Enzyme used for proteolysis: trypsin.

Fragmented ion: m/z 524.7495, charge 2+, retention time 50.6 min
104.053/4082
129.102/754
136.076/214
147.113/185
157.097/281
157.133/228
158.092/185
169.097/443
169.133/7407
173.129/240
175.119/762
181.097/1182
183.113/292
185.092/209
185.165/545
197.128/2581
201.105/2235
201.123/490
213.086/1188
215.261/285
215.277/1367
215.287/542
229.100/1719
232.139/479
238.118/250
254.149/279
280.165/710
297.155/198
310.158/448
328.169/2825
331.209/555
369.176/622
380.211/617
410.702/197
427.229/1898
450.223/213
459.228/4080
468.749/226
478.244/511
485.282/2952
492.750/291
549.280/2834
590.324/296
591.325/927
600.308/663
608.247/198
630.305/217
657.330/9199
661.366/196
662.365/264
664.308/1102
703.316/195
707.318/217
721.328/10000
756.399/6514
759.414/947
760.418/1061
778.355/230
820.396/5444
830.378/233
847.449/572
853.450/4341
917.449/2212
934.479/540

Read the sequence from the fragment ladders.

Precursor (2+) at m/z 524.7495: neutral mass 1047.484 Da.

y ladder, read from the C-terminal end, beginning with water plus a proton (19.018):
y1 175.119: +156.101 = R
y2 232.139: +57.020 = G
y3 331.209: +99.070 = V
y4 478.244: +147.035 = M(+15.99)
y5 549.280: +71.036 = A
y6 664.308: +115.028 = D
y7 721.328: +57.020 = G
y8 820.396: +99.068 = V
y9 917.449: +97.053 = P
How far from the last y ion to MH+? 131.04 = M

Starting from a proton (1.007), the b series reads from the N-terminus:
b2 229.100: +228.093 = a gap that could be D + L/I, or E + V, or M + P, or N + N
b3 328.169: +99.069 = V

Match = MPVGDAM[Oxidation]VGR, mass (calc.) = 1047.484 Da.

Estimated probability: 99%
Annotated peaks:
m/z 104.05: imm. M
m/z 129.10: internal VG-CO
m/z 157.10: internal VG
m/z 158.09: y(1)-NH3
m/z 169.13: internal PV-CO
m/z 175.12: y(1)
m/z 197.13: internal PV
m/z 201.11: a(2)
m/z 229.10: b(2)
m/z 232.14: y(2)
m/z 254.15: internal PVG
m/z 310.16: b(3)-H2O
m/z 328.17: b(3)
m/z 331.21: y(3)
m/z 369.18: internal PVGD
m/z 410.70: y(8)^2
m/z 427.23: y(9)-CH4SO^2
m/z 450.22: y(9)-H2O^2
m/z 459.23: y(9)^2
m/z 478.24: y(4)
m/z 485.28: y(5)-CH4SO
m/z 492.75: p-CH4SO^2
m/z 549.28: y(5)
m/z 600.31: y(6)-CH4SO
m/z 657.33: y(7)-CH4SO
m/z 664.31: y(6)
m/z 703.32: y(7)-H2O
m/z 721.33: y(7)
m/z 756.40: y(8)-CH4SO
m/z 820.40: y(8)
m/z 853.45: y(9)-CH4SO
m/z 917.45: y(9)